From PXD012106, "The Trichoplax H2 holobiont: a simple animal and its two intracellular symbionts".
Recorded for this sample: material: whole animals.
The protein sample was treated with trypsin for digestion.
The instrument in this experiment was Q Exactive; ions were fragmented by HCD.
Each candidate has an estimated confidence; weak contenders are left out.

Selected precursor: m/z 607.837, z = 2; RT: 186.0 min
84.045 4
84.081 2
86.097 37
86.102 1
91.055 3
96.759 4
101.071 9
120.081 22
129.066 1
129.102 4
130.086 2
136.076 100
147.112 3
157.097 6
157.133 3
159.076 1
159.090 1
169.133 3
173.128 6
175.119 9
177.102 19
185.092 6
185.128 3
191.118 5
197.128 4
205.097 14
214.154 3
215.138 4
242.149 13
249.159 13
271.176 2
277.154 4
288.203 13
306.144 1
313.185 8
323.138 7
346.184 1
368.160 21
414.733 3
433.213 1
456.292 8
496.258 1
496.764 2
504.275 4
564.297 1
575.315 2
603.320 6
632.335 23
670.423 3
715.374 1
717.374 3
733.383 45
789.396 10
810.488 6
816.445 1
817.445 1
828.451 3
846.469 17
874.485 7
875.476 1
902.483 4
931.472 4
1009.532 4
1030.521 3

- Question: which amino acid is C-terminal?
  Arginine, written R.

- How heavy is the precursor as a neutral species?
  A neutral mass of 1213.659 Da follows from (m/z − 1.00728) × 2.

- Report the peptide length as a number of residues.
  11 residues in total.

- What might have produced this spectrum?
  {"IAQLWGLSGNR": 0.99}

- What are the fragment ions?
  84.045: immonium Q-NH3
86.097: immonium L/I
101.071: immonium Q
157.133: a2
159.090: immonium W
175.119: y1
185.128: b2
313.185: b3
346.184: y3
433.213: y4
603.320: y6
789.396: y7
902.483: y8
Likely co-fragmented peptide: GFYLTGASELR [z=2] - b2 205.097, y2 288.203, b3 368.160, y4 504.275, y5 575.315, y6 632.335, y7 733.383, y8 846.469, y9 1009.532